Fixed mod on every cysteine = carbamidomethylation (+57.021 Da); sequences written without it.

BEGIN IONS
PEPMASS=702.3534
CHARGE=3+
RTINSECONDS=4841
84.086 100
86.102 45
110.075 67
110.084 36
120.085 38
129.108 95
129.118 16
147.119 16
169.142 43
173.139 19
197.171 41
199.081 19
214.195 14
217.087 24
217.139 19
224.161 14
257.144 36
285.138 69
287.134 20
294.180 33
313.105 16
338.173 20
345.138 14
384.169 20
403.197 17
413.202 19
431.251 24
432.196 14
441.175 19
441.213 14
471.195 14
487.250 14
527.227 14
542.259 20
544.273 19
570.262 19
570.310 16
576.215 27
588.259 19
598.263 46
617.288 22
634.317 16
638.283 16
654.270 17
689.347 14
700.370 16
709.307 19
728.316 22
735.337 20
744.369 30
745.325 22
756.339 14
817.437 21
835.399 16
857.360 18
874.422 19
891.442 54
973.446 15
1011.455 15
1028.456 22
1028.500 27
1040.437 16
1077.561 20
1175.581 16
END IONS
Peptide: KISSDTNALFHFANQHFK - 90%
Modified residues: none
Molecular formula: C96H141N27O27
Precursor mass error: -5.1 ppm
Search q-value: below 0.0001
Protein match: 6-phosphogluconolactonase (pgl, A0A4Y4WS01)
Location: 106-123
Taxon: Helicobacter pylori
Peaks accounted for: 214.195 a2, 257.144 b5-H2O²⁺, 287.134 int TNA, 294.180 y2, 431.251 y3, 432.196 int FHF, 542.259 y4-NH3, 744.369 y6, 874.422 y7-NH3, 891.442 y7, 1011.455 y8-NH3, 1028.500 y8, 1077.561 b10, 1175.581 y9

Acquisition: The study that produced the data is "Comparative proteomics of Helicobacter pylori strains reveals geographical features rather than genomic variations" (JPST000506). The sample: organism: Helicobacter pylori. Digestion protease: trypsin.